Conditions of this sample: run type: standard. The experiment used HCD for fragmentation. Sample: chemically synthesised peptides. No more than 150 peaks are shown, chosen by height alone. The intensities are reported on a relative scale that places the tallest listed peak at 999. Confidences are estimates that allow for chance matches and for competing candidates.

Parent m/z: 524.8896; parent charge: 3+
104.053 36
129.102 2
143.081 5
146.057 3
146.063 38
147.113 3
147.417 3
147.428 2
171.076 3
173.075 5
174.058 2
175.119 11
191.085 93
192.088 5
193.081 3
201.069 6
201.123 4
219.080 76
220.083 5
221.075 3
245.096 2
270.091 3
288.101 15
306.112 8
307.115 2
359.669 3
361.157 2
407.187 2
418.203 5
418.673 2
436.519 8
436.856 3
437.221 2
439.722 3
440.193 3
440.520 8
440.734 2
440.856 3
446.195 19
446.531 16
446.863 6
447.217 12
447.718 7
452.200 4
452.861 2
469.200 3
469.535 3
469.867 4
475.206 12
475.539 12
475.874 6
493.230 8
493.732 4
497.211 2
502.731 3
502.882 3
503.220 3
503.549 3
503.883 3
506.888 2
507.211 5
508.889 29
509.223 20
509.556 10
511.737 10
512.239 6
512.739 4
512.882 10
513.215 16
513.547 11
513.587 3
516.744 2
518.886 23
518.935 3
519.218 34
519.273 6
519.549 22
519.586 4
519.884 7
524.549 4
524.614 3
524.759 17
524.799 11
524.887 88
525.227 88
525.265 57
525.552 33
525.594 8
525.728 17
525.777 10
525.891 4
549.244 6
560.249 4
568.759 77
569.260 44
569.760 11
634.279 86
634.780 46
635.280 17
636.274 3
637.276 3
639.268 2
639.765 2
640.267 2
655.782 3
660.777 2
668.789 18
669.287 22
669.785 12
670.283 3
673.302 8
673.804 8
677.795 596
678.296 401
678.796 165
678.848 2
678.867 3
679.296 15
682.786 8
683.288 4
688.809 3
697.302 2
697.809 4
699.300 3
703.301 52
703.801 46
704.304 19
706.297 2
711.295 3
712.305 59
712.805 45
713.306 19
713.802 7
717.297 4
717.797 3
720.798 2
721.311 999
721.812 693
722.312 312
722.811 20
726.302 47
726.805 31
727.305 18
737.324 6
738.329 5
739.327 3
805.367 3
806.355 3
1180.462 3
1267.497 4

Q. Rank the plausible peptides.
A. {"MSSMNERTSMNER": "near certain, 99%"}

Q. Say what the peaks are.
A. M immonium at 104.053, y1 at 175.119, a2 at 191.085, a2 M+1 at 192.088, b2-H2O at 201.069, b2 at 219.080, b2 M+1 at 220.083, b3-H2O at 288.101, b3 at 306.112, b3 M+1 at 307.115, y3 at 418.203, b7^2 at 418.673, y7^2 at 447.217, y7^2 M+1 at 447.718, y11^3 at 452.200, b8^2 at 469.200, y8-H2O^2 at 502.731, y8^2 at 511.737, y8^2 M+1 at 512.239, y8^2 M+2 at 512.739, precursor-H2O^3 at 518.886, precursor-NH3^3 at 519.218, precursor-NH3^3 M+1 at 519.549, precursor-NH3^3 M+2 at 519.884, precursor^3 at 524.887, precursor^3 M+1 at 525.227, y4 at 549.244, y9-NH3^2 at 560.249, y9^2 at 568.759, y9^2 M+1 at 569.260, y9^2 M+2 at 569.760, y10^2 at 634.279, y10^2 M+1 at 634.780, y10^2 M+2 at 635.280, y5 at 636.274, y11-H2O^2 at 668.789, y11-NH3^2 at 669.287, y11-NH3^2 M+1 at 669.785, y11-NH3^2 M+2 at 670.283, y11^2 at 677.795, y11^2 M+1 at 678.296, y11^2 M+2 at 678.796, y11^2 M+3 at 679.296, y12-H2O^2 at 712.305, y12-H2O^2 M+1 at 712.805, y12-H2O^2 M+2 at 713.306, y12-H2O^2 M+3 at 713.802, y12^2 at 721.311, y12^2 M+1 at 721.812, y12^2 M+2 at 722.312, y12^2 M+3 at 722.811, y6 at 737.324, y6 M+1 at 738.329, y6 M+2 at 739.327